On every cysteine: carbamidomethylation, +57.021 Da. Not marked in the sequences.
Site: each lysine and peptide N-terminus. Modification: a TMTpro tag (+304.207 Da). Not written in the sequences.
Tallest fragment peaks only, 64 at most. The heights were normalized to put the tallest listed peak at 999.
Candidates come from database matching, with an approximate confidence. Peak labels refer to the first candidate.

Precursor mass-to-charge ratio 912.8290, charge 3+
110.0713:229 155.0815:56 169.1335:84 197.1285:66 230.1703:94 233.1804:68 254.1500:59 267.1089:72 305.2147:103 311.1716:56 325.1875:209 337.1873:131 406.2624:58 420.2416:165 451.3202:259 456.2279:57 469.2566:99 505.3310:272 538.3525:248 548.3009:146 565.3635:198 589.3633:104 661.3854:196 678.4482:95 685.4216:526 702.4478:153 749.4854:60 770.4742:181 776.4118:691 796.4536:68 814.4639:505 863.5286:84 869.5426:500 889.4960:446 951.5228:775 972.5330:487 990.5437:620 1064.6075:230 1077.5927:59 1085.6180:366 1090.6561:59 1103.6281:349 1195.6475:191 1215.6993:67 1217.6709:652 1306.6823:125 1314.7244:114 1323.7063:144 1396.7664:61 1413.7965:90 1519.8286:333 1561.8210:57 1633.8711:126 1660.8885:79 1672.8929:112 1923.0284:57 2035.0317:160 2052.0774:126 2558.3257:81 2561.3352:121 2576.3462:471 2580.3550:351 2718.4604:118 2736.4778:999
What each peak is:
ion	m/z
imm H	110.0713
internal-PV-CO	169.1335
internal-PV	197.1285
internal-HE	267.1089
tag ion	305.2147
internal-NPV	311.1716
internal-INP	325.1875
b1	420.2416
y1	451.3202
internal-PVQM	456.2279
y2	538.3525
b2	548.3009
b3	661.3854
y3	685.4216
b4	776.4118
y4-H2O	796.4536
y4	814.4639
b5	889.4960
y5	951.5228
b6-H2O	972.5330
b6	990.5437
y6	1064.6075
b7-H2O	1085.6180
b7	1103.6281
y7	1195.6475
b8	1217.6709
y8-NH3	1306.6823
b9	1314.7244
y8	1323.7063
b10-NH3	1396.7664
b10	1413.7965
y10	1519.8286
y11	1633.8711
b12	1672.8929
b14	1923.0284
b15	2052.0774
parent	2736.4778
Proposed peptide: DQIDITINPVQMLHEFSK (high, 90%)
Calculated mass: 2735.4813 Da
Precursor mass error: -5.9 ppm
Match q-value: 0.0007
Precursor neutral mass: 2735.465 Da

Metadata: The material is from Rattus norvegicus. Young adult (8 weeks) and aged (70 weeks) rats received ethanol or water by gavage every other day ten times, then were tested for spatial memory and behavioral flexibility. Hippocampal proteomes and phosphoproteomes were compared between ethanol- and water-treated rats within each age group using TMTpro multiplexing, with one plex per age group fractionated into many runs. Experimental condition: material: hippocampus; time: aged (70 weeks old at start); tmt mix: ethanol gavage and water gavage rats; fraction: 8. Digestion was done with trypsin. These spectra were measured on Q Exactive HF.